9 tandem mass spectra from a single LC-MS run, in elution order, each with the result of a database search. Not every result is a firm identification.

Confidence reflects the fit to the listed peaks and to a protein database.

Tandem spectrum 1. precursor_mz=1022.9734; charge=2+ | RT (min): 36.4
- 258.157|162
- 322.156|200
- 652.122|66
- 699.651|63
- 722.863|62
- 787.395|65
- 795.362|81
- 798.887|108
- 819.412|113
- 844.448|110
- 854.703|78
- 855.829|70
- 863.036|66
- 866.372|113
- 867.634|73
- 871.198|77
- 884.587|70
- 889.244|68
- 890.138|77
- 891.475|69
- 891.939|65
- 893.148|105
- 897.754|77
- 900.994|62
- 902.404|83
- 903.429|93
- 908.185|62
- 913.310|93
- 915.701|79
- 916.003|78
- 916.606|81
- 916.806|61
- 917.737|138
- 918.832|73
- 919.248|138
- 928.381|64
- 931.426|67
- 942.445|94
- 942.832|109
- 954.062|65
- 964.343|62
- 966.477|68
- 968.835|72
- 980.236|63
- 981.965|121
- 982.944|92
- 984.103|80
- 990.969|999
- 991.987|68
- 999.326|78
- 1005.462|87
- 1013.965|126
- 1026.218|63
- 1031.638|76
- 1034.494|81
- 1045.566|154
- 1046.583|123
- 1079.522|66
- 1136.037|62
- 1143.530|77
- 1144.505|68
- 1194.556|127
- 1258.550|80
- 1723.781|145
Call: none found

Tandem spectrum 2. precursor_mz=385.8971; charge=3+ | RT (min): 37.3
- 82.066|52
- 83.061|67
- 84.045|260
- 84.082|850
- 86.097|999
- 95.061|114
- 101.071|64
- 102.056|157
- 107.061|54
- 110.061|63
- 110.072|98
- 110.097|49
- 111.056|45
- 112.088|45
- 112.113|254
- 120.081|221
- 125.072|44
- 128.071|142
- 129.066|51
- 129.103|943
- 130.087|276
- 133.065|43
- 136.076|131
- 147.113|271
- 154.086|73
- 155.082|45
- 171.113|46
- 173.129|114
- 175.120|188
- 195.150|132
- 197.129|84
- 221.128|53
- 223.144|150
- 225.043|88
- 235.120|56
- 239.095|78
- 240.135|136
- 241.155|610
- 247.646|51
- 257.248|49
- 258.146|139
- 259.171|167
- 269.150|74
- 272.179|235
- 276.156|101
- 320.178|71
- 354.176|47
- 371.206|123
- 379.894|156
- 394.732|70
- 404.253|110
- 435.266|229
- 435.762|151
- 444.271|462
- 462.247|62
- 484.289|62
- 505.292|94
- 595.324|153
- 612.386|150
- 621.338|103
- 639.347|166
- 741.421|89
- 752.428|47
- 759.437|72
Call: (+26)-EIVRDIKEK (fairly confident, 85%)
Assigned peaks: 147.113 is y1, 276.156 is y2, 404.253 is y3, 259.171 is y4^2, 394.732 is y6^2, 444.271 is y7^2, 269.150 is b2, 639.347 is b5, 320.178 is b5^2, 752.428 is b6, 505.292 is b8^2, 129.103 is y1-H2O, 130.087 is y1-NH3, 258.146 is y2-H2O, 435.266 is y7-H2O^2, 435.762 is y7-NH3^2, 621.338 is b5-H2O, 128.071 is a1, 241.155 is a2, 379.894 is parent-H2O^3, 371.206 is int VRD, 484.289 is int IVRD, 84.045 is E-H2O immonium, 84.082 is K-NH3 immonium, 86.097 is L/I immonium, 102.056 is E immonium, 112.088 is R-NH3 immonium

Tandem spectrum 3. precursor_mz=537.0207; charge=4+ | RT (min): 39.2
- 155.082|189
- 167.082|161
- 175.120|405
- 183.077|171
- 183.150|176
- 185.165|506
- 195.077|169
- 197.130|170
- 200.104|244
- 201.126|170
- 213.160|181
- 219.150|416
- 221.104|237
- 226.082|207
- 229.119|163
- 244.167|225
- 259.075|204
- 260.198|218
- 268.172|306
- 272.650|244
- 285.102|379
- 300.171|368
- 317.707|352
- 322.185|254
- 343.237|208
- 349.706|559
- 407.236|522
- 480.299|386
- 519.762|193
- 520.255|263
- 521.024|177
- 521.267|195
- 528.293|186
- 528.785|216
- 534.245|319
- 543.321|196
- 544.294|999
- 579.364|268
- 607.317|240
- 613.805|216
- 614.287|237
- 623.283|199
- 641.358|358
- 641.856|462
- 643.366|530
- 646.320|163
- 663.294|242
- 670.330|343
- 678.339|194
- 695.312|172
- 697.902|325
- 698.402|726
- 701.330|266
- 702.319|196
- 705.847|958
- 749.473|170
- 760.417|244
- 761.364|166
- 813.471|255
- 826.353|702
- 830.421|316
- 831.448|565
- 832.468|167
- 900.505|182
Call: HMKTIVEM(diox)ENSGLVHM(ox)LK (doubtful, 25%); HM(diox)KTIVEMENSGLVHM(ox)LK (doubtful, 10%)
Assigned peaks under the best match: 260.198 is y2, 407.236 is y3, 544.294 is y4, 272.650 is y4^2, 643.366 is y5, 322.185 is y5^2, 813.471 is y7, 900.505 is y8, 623.283 is b10^2, 695.312 is b12^2, 343.237 is y3-CH4SO, 579.364 is y5-CH4SO, 749.473 is y7-CH4SO, 614.287 is b10-H2O^2, 521.024 is parent-CH4SO^4

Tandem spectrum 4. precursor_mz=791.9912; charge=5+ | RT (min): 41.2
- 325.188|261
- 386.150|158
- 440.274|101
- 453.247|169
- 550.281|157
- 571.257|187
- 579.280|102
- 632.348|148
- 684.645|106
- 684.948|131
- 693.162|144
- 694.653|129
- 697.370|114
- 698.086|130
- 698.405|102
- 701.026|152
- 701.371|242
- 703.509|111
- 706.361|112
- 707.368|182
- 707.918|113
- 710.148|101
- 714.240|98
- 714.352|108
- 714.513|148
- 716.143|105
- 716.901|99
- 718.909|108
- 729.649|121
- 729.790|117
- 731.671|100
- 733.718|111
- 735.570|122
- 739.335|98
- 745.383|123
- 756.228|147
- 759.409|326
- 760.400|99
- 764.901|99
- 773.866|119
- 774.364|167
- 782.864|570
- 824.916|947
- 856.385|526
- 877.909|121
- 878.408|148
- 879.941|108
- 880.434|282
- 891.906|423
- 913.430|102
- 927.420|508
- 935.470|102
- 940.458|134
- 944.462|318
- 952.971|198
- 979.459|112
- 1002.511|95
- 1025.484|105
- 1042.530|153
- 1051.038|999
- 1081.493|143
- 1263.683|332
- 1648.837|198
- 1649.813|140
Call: TQAEQEKEHPIESGM(ox)AAPVQQPC(cam)QPILNEQEHRK as its M+2 isotope (leaning, 75%); TQAEQEKEHP(ox)IESGMAAPVQQPC(cam)QPILNEQEHRK as its M+2 isotope (doubtful, 15%)
Assigned peaks under the best match: 440.274 is y3, 697.370 is y5, 940.458 is y7, 1263.683 is y10, 632.348 is y10^2, 1648.837 is y13, 824.916 is y13^2, 550.281 is y13^3, 952.971 is y15^2, 1002.511 is y16^2, 1051.038 is y17^2, 701.026 is y17^3, 1081.493 is b9, 782.864 is b14^2, 856.385 is b15^2, 571.257 is b15^3, 891.906 is b16^2, 927.420 is b17^2, 1025.484 is b19^2, 879.941 is y14-H2O^2, 880.434 is y14-NH3^2, 944.462 is y15-NH3^2, 1042.530 is y17-NH3^2, 773.866 is b14-H2O^2, 774.364 is b14-NH3^2, 325.188 is int PVQ, 386.150 is int QPC(cam), 453.247 is int PVQQ

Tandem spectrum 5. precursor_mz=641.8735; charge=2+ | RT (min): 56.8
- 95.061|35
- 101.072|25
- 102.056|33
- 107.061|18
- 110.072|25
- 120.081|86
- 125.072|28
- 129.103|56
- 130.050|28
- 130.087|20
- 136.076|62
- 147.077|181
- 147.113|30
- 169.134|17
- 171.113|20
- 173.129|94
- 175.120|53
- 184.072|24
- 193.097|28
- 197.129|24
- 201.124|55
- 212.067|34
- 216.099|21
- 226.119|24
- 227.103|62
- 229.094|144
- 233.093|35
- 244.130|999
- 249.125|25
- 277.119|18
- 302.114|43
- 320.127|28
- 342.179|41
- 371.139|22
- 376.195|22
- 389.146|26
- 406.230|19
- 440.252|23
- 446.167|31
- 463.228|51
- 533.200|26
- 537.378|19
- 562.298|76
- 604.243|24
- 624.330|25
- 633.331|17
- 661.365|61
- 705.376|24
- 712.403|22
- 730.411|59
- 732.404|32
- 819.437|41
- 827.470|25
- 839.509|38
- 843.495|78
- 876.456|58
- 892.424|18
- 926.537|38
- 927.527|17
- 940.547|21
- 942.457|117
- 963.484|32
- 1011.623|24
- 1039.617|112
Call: no reliable match

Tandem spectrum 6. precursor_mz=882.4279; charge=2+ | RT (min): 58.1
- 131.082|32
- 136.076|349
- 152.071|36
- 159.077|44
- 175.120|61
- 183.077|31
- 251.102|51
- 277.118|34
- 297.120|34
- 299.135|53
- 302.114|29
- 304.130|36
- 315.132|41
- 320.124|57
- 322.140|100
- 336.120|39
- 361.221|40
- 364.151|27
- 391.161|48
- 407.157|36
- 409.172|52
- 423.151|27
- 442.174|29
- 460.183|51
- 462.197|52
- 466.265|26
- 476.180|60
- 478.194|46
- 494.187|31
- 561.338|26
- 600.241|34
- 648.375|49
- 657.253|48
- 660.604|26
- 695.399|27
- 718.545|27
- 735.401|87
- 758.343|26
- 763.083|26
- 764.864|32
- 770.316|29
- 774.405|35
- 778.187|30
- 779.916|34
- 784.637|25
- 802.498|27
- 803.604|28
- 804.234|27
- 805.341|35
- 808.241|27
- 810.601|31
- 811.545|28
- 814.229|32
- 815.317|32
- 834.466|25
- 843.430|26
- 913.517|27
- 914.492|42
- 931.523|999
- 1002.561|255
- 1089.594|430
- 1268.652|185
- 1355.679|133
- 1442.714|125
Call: no confident match

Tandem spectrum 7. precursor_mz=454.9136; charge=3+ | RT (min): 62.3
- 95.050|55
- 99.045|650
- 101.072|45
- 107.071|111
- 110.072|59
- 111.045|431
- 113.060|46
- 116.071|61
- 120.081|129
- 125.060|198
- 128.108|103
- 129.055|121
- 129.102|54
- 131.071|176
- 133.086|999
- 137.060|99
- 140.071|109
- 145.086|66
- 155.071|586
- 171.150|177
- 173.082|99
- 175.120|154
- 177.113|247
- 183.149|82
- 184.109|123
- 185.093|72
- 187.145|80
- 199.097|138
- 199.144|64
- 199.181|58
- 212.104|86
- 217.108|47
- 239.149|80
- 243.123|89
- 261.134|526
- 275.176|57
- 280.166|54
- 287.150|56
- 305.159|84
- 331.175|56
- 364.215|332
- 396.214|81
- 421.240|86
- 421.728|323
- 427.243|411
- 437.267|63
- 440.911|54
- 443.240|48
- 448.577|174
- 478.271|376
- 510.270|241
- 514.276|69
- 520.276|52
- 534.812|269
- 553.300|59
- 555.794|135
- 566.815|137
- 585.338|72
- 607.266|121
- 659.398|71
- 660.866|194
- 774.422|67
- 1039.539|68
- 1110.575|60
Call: QTLLDM(ox)IARER as its M+1 isotope (leaning, 75%)
Assigned peaks: 175.120 is y1, 396.214 is y6^2, 510.270 is y8^2, 566.815 is y9^2, 443.240 is y3-NH3, 514.276 is y4-NH3, 364.215 is y6-CH4SO^2, 478.271 is y8-CH4SO^2, 534.812 is y9-CH4SO^2, 212.104 is b2-H2O, 553.300 is b5-H2O, 101.072 is a1, 448.577 is parent-H2O^3

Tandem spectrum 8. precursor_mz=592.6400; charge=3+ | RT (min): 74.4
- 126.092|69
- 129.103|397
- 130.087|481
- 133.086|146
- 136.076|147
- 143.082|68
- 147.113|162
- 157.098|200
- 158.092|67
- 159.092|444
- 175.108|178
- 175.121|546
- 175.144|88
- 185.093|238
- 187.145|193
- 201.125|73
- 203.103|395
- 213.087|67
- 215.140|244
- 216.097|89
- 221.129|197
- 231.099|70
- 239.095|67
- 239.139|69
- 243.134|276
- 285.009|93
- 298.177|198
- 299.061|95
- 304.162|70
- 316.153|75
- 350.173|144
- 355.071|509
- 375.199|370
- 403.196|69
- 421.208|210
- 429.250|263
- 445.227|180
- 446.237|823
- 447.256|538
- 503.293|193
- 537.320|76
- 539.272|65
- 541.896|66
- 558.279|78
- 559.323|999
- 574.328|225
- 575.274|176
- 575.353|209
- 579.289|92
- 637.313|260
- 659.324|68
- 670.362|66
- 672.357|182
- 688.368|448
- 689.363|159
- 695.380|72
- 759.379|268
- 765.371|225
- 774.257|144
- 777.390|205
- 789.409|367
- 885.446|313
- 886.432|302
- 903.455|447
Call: TTLQ(deam)VDTLNTELAAER (confident, 98%)
Assigned peaks: 175.121 is y1, 304.162 is y2, 375.199 is y3, 446.237 is y4, 559.323 is y5, 688.368 is y6, 789.409 is y7, 903.455 is y8, 203.103 is b2, 445.227 is b4, 659.324 is b6, 158.092 is y1-NH3, 670.362 is y6-H2O, 885.446 is y8-H2O, 886.432 is y8-NH3, 185.093 is b2-H2O, 298.177 is b3-H2O, 175.108 is a2, 143.082 is int AA, 187.145 is int TL-CO, 213.087 is int TE-H2O, 215.140 is int TL, 216.097 is int NT, 231.099 is int TE, 243.134 is int LQ(deam), 316.153 is int VDT

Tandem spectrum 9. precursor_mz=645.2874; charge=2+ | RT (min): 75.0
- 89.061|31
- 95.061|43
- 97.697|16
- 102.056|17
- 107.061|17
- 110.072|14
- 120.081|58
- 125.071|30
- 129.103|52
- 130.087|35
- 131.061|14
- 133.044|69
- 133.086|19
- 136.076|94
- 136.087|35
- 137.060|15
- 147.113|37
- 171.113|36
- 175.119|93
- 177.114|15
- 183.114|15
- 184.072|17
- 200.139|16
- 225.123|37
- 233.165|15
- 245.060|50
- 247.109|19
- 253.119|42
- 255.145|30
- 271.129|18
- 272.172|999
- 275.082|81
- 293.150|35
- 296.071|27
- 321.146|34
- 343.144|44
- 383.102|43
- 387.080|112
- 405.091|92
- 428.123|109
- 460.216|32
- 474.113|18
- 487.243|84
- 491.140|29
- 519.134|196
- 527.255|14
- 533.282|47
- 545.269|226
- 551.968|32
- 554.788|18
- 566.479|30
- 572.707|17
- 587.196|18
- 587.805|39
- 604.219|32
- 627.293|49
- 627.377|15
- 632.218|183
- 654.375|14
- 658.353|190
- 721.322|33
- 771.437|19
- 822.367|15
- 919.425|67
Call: C(pyrocam)TC(cam)NLLGTDPR (leaning, 75%)
Assigned peaks: 175.119 is y1, 272.172 is y2, 545.269 is y5, 658.353 is y6, 771.437 is y7, 245.060 is b2, 405.091 is b3, 519.134 is b4, 632.218 is b5, 255.145 is y2-NH3, 527.255 is y5-H2O, 387.080 is b3-H2O, 491.140 is a4, 604.219 is a5, 171.113 is int LG, 275.082 is int C(cam)N, 133.044 is C(cam) immonium

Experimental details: Species listed for the study: Homo sapiens and Mus musculus. The study maps the composition of the excitatory synapse by proteomics of postsynaptic density (PSD) preparations from human iPSC-derived induced neurons and third-trimester fetal human cortex. It also maps the interactors of the neurodevelopmental disorder proteins CUL3 and DDX3X by immunoprecipitation from adult mouse cortex, with IgG as control. Sample conditions: material: cortex; genotype: wild type; treatment: immunoprecipitation with anti-CUL3; time: adult; extract: immunoprecipitate. The protein sample was treated with trypsin for digestion. Recorded with HCD fragmentation (instrument: Q Exactive).